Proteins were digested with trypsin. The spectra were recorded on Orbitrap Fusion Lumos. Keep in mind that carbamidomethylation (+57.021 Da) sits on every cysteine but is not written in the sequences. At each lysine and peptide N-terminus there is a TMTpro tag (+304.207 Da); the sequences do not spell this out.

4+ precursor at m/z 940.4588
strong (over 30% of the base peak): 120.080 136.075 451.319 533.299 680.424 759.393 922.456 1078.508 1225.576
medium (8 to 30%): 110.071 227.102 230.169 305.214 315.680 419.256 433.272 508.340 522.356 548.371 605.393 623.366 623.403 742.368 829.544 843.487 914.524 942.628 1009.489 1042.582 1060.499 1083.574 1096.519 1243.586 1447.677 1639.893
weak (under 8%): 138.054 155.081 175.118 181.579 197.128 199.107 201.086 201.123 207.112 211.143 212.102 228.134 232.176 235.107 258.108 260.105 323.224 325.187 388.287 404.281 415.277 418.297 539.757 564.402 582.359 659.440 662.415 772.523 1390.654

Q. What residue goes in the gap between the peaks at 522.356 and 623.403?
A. Measured gap 101.047 versus residue mass 101.048: a match to threonine (T).

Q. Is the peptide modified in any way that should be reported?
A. None.

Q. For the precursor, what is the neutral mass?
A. Neutral mass: 3757.806 Da; formula: (m/z − 1.00728) × 4.

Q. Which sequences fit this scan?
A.
  NNPEYSSFFGVMGASSAMVFSAMGAAYGTAK, 0.99

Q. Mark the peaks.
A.
759.393: b4
451.319: y1
922.456: b5
1078.508: b7-H2O
533.299: b2
120.080: imm. F
136.075: imm. Y
680.424: y4
1225.576: b8-H2O
522.356: y2
843.487: y5
1096.519: b7
914.524: y6
305.214: cleaved tag
605.393: y3-H2O
1042.582: y8
1009.489: b6
1243.586: b8
742.368: b4-NH3
1447.677: b10
623.403: y3
419.256: b1
227.102: internal PE
212.102: internal NP
662.415: y4-H2O
235.107: internal SF
199.107: internal PE-CO
1390.654: b9
260.105: internal MGA
207.112: internal SF-CO